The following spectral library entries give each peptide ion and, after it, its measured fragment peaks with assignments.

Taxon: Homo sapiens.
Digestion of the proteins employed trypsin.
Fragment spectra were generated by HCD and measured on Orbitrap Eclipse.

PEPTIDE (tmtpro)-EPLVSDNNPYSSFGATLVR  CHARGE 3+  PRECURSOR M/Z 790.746
120.080 6 immonium F
136.075 16 immonium Y
159.091 6
175.118 23 y1
181.611 20
230.169 10
233.127 44 int(PY-CO)
257.160 6 y2-NH3
261.122 22 int(PY)
274.186 7 y2
305.213 12 tag ion
317.108 6 int(SDN)
323.224 7
327.092 5
330.144 7 int(PYS-H2O)
348.154 7 int(PYS)
372.233 5
375.165 21 int(NPY)
387.270 6 y3
396.711 14
404.281 13
406.261 10 a1
414.124 12
433.252 5
434.255 97 b1
446.202 11
451.318 15
488.317 9 y4
501.779 8
529.792 6
531.308 20 b2
559.354 8 y5
564.402 5
578.792 7
587.305 7
606.340 17
616.375 36 y6
644.391 100 b3
689.376 9
701.865 6
707.386 29
715.464 11 a4
743.459 57 b4
763.443 27 y7
778.460 6
788.443 8
792.414 8
806.454 39
830.491 10 b5
850.474 33 y8
905.521 28
919.494 6 y9-H2O
937.505 68 y9
945.517 15 b6
1034.564 34
1059.559 10 b7
1100.568 31 y10
1106.074 5
1107.580 7
1156.574 7 b8-NH3
1173.600 15 b8
1180.605 5 y11-NH3
1197.620 72 y11
1312.663 5
Posterior probability: 0.99